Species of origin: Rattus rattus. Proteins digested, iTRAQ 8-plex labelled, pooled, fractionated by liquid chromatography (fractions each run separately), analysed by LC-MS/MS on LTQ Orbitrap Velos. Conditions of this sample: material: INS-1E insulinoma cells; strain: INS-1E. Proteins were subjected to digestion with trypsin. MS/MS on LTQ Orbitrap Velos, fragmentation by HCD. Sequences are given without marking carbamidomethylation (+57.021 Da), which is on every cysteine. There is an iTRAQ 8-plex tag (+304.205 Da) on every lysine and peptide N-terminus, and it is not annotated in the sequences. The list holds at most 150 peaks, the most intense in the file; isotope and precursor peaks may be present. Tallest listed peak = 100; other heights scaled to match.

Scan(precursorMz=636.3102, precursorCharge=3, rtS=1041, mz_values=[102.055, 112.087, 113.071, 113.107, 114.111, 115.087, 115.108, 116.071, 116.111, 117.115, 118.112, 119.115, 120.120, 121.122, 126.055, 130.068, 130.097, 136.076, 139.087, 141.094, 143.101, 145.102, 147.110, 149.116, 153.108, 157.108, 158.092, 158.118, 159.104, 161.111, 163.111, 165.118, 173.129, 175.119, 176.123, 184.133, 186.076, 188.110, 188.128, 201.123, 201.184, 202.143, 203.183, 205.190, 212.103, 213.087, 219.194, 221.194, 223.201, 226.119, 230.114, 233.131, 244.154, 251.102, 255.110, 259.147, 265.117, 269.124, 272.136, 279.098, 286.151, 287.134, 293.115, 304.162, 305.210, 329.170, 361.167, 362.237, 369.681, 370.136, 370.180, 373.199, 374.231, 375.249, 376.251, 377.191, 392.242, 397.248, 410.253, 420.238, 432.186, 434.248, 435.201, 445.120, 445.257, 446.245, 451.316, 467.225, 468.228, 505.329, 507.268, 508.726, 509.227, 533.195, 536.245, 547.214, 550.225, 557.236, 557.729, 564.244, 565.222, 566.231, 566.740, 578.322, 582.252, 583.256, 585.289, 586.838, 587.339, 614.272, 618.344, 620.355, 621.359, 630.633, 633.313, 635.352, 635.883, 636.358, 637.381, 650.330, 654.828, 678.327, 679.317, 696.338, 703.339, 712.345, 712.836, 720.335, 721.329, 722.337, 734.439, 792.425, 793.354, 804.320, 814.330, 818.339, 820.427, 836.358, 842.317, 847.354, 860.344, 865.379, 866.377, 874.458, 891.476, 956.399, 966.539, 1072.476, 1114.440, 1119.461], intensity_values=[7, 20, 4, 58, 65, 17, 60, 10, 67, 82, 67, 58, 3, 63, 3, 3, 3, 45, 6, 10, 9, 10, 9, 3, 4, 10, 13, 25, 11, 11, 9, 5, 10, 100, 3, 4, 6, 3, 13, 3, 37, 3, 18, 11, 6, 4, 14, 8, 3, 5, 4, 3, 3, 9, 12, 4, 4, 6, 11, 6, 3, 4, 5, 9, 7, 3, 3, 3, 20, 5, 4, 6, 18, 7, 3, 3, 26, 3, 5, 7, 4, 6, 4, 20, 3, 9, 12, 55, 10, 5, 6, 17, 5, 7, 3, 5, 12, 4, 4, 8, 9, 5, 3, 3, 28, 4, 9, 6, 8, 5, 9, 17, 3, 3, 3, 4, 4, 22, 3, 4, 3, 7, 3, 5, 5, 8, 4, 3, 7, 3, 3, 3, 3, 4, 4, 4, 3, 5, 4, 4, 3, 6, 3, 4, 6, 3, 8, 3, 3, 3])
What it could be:
1. SIDRDYDRDYER: 0.99
Mods: only the fixed ones
Error: -1.9 ppm
Intensity explained: 64%
Cleavages seen: 9 of 11
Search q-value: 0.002
Residues the ladder does not order: R4-D5, Y6-D7
Peaks accounted for: imm E at 102.055, imm R-NH3 at 112.087, reporter ion at 113.107, reporter ion at 114.111, reporter ion at 115.108, reporter ion at 116.111, reporter ion at 117.115, reporter ion at 118.112, reporter ion at 119.115, reporter ion at 120.120, reporter ion at 121.122, imm Y at 136.076, y1-H2O at 157.108, y1-NH3 at 158.092, y1 at 175.119, y1 isotope at 176.123, DY-CO internal at 251.102, YE-CO internal at 265.117, DR internal at 272.136, DY internal at 279.098, y2-H2O at 286.151, y2-NH3 at 287.134, YE internal at 293.115, y2 at 304.162, whole tag at 305.210, y5-NH3++ at 361.167, y5++ at 369.681, y5++ isotope at 370.180, b1 at 392.242, RDY internal at 435.201, b5++ at 446.245, y3 at 467.225, y3 isotope at 468.228, b2 at 505.329, y7++ at 508.726, y7++ isotope at 509.227, DRDY internal at 550.225, y8-H2O++ at 557.236, y8-NH3++ at 557.729, y4-H2O at 564.244, y4-NH3 at 565.222, y4-NH3 isotope at 566.231, y4 at 582.252, y4 isotope at 583.256, b7++ at 585.289, b3 at 620.355, b3 isotope at 621.359, parent-NH3+++ at 630.633, b8-NH3++ at 654.828, b9-NH3++ at 712.345, b9-NH3++ isotope at 712.836, y5-NH3 at 721.329, y5-NH3 isotope at 722.337, y6-NH3 at 836.358, b5-NH3 at 874.458, b5 at 891.476, y8-NH3 at 1114.440